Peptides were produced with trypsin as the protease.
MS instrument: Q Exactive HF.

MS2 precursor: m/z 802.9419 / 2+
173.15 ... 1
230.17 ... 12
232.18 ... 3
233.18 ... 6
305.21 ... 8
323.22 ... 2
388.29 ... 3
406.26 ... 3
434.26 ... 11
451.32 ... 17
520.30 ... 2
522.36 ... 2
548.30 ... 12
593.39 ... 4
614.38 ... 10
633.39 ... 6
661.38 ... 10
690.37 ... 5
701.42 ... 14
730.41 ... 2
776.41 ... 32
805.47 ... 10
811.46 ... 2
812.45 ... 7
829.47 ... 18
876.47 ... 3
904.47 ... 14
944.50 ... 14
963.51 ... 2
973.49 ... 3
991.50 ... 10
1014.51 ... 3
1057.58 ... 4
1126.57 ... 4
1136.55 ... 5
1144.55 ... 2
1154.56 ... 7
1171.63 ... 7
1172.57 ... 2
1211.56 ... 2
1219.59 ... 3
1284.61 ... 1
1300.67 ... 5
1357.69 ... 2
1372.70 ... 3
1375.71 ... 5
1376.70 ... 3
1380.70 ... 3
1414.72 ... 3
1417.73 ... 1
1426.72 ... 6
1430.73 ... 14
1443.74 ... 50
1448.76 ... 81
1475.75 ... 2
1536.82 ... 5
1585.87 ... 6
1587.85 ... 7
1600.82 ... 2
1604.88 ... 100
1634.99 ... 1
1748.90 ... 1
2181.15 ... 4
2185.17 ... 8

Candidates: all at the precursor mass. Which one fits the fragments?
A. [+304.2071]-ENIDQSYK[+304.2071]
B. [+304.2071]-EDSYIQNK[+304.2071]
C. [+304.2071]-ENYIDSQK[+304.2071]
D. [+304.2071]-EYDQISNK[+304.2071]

Choice A, [+304.2071]-ENIDQSYK[+304.2071].

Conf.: 99%
Peaks accounted for: 305.21: whole tag; 406.26: a(1)+; 434.26: b(1)+; 451.32: y(1)+; 520.30: a(2)+; 548.30: b(2)+; 614.38: y(2)+; 633.39: a(3)+; 661.38: b(3)+; 701.42: y(3)+; 776.41: b(4)+; 811.46: y(4)-H2O+; 812.45: y(4)-NH3+; 829.47: y(4)+; 876.47: a(5)+; 904.47: b(5)+; 944.50: y(5)+; 963.51: a(6)+; 973.49: b(6)-H2O+; 991.50: b(6)+; 1057.58: y(6)+; 1126.57: a(7)+; 1136.55: b(7)-H2O+; 1154.56: b(7)+; 1171.63: y(7)+; 1604.88: precursor+